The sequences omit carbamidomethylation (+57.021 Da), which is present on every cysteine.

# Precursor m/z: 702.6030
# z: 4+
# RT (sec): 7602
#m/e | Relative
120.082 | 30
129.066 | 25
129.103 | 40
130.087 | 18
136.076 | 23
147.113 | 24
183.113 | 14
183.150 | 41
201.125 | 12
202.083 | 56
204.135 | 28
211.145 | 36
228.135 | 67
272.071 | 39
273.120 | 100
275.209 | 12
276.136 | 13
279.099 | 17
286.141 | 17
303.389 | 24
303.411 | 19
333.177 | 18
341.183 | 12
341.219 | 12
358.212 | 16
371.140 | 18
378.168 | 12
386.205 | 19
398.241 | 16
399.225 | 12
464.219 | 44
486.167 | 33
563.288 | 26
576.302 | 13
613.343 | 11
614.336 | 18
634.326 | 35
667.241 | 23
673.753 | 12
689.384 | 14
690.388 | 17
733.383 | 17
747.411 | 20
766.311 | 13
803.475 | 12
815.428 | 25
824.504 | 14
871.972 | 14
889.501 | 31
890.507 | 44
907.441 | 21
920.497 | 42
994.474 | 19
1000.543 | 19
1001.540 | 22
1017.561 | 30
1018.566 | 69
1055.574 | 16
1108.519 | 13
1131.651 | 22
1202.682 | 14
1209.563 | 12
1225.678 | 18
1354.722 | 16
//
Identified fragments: 147.11 (y1); 275.21 (y2); 824.50 (y7); 1055.57 (y9); 1225.68 (y11); 613.34 (y11++); 1354.72 (y12); 815.43 (y14++); 871.97 (y15++); 920.50 (y16++); 667.24 (b5); 766.31 (b6); 129.10 (y1-H2O); 130.09 (y1-NH3); 733.38 (y13-NH3++); 272.07 (b2-H2O); 371.14 (b3-H2O); 486.17 (b4-H2O); 1108.52 (b19-H2O++); 358.21 (int(PLF)); 378.17 (int(VDY)); 399.23 (int(VTTP)); 120.08 (F immonium); 136.08 (Y immonium)
Suggested sequence: ECVDYVTTPLFQEGLCAHLEGLKK - 90%
PTMs: only the fixed ones | Molecular formula: C124H195N31O39S2 | Theoretical neutral mass: 2806.3670 Da | Cleavages seen: 11 of 23 | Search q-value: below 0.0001 | Residues the ladder does not order: E1-Y5, F11-Q12, G14-L15, C16-A17, H18-L22
Likely co-fragmented peptide: GAVIGIDLGTTNSCLAVMEGK (3+, m/z 702.69): 129.07 (b2); 204.14 (y2); 228.14 (b3); 333.18 (y3); 341.22 (b4); 398.24 (b5); 464.22 (y4); 563.29 (y5); 634.33 (y6); 747.41 (y7); 907.44 (y8); 994.47 (y9); 1209.56 (y11)

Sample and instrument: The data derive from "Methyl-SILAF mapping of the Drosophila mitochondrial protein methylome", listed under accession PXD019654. Sample origin: Drosophila melanogaster. The digest was prepared with trypsin. Ions fragmented via HCD.